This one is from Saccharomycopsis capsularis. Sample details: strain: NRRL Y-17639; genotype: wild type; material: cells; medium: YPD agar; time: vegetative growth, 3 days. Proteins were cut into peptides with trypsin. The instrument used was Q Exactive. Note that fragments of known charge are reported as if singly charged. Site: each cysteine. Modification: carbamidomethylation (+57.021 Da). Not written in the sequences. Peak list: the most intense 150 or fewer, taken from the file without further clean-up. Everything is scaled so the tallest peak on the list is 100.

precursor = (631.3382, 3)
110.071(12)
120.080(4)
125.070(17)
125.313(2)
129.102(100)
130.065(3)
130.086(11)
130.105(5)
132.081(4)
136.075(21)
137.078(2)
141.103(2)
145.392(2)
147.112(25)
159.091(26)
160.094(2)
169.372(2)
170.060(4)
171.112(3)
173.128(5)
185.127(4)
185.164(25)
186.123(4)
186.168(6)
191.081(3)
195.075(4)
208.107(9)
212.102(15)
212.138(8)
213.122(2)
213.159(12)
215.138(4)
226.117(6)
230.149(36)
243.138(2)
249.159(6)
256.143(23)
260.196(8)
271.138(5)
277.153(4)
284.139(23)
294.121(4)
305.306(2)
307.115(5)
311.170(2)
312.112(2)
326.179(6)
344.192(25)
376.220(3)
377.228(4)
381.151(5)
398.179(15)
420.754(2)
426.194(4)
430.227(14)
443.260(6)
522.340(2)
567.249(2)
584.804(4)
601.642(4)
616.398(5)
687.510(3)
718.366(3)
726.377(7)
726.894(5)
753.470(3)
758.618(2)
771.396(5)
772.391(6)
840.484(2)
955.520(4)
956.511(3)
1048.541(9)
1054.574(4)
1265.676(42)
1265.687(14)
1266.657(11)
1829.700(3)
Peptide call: TKNPWPNVDSHSGVLLK
Conf.: confident, 99%
Mods: none | Formula: C85H134N24O25 | Precursor mass error: -1.3 ppm | Matched intensity: 47% | Bonds covered: 11 of 16 | Residues the ladder does not order: T1-K2, P6-N7, S12-L15
Ions assigned:
imm H: 110.07
y1-H2O: 129.10
y1-NH3: 130.09
y1-H2O iso1: 130.11
y1: 147.11
imm W: 159.09
imm W iso1: 160.09
b2-H2O: 212.14
b2-NH3: 213.12
b2: 230.15
y2: 260.20
int PNV: 311.17
b3-H2O: 326.18
b3: 344.19
y7²⁺: 377.23
int NPW: 398.18
y8²⁺: 420.75
int PNVD: 426.19
y6: 616.40
y13²⁺: 726.38
y7: 753.47
y8: 840.48
y9: 955.52
y10: 1054.57
y12: 1265.69